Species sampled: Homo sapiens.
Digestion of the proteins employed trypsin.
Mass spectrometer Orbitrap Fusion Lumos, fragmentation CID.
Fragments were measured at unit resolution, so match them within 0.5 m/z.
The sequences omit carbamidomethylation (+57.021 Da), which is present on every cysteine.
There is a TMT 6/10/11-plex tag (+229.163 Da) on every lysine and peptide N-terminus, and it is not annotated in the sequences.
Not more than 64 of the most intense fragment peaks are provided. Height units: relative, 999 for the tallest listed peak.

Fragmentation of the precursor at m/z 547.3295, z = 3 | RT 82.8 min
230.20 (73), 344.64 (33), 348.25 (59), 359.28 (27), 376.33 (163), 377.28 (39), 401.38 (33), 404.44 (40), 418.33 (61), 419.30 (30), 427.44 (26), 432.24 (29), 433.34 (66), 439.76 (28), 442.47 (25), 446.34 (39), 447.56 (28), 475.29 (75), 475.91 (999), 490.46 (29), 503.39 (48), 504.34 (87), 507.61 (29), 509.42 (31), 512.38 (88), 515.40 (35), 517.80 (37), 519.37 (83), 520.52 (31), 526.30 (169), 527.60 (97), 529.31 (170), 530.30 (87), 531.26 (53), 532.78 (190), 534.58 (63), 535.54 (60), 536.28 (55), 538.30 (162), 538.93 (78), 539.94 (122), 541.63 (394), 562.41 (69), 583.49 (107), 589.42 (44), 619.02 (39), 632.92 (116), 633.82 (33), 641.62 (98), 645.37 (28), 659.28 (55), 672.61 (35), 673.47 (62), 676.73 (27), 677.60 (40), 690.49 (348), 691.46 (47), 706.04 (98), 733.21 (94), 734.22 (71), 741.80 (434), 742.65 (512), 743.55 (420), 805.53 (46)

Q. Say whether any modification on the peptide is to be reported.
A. Nope.

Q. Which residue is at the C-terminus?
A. K (lysine).

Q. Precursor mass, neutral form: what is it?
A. (m/z − 1.00728) × 3 = 1638.967 Da.

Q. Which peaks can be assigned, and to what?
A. 376.33 -> y1, 562.41 -> y2, 690.49 -> y3, 805.53 -> y4, 527.60 -> y6(2+), 475.91 -> b4(2+), 539.94 -> b5(2+), 632.92 -> b6(2+), 541.63 -> precursor-H2O(3+), 377.28 -> y1 13C, 691.46 -> y3 13C

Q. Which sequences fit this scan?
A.
* KTFDQWK, probability 98%

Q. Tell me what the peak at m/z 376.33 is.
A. For m/z 376.33, the assignment is y1: the last residue (K), charge 1+.

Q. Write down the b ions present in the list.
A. b4, b5 and b6.